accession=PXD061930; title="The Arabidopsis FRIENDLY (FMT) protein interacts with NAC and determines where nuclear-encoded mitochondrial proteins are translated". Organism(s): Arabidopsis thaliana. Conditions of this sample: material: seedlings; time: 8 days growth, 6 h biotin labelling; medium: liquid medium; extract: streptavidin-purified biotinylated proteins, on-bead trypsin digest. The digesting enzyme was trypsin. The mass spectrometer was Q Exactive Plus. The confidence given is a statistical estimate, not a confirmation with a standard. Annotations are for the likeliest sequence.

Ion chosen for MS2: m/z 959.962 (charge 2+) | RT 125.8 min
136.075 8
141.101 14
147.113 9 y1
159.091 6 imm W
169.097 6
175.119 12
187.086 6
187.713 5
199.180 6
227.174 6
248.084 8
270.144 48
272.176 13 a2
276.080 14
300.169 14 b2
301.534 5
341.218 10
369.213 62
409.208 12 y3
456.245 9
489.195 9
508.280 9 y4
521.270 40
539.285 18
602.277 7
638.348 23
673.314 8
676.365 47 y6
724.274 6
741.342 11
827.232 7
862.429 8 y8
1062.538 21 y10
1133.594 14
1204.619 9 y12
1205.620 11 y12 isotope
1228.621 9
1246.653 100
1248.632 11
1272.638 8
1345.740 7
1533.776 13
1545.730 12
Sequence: LWNDGEAASLADPAVFDK
Match probability: 99%
Formula: C86H127N21O29
Intensity explained: 23%
Order not fixed by the main ion series: L1-W2, N3-E6, S9-L10, A11-D12, P13-A14, F16-D17